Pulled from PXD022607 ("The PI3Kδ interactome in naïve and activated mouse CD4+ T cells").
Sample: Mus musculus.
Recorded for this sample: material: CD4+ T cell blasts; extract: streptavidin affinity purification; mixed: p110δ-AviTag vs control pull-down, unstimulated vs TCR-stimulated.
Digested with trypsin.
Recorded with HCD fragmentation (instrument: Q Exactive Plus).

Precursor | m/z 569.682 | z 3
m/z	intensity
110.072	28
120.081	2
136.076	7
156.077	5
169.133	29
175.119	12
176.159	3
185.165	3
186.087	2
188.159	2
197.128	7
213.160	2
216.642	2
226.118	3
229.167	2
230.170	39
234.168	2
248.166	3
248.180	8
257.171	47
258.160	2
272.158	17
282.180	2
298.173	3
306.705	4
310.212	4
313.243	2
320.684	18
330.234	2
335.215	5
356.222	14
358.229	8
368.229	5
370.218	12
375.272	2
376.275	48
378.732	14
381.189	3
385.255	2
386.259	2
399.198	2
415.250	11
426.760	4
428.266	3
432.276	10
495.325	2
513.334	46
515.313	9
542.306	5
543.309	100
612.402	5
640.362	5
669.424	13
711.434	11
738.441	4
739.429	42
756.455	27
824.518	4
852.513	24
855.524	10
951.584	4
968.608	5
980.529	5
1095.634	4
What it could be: {"[+229.1629]-QGQPVLVSGVHK[+229.1629]": "99%"}
Intensity explained: 81% | Bond coverage: 11 of 11 | Species: Mus musculus
Fragment matches: y_1 (376.275) | y_2 (513.334) | y_2²⁺ (257.171) | y_3 (612.402) | y_3²⁺ (306.705) | y_4 (669.424) | y_4²⁺ (335.215) | y_5 (756.455) | y_5²⁺ (378.732) | y_6 (855.524) | y_6²⁺ (428.266) | y_7 (968.608) | b_1 (358.229) | b_2 (415.250) | b_3 (543.309) | b_4 (640.362) | b_5 (739.429) | b_6 (852.513) | b_7 (951.584) | b_9 (1095.634) | y_2-H2O (495.325) | y_5-H2O (738.441) | y_5-NH3²⁺ (370.218) | a_1 (330.234) | a_3 (515.313) | a_5 (711.434) | a_6 (824.518) | internal PV-CO (169.133) | internal VL-CO (185.165) | internal GQ (186.087) | internal PV (197.128) | internal VL (213.160) | internal QP (226.118) | internal PVL (310.212) | internal SGVH (381.189) | immonium H (110.072) | tag ion (230.170)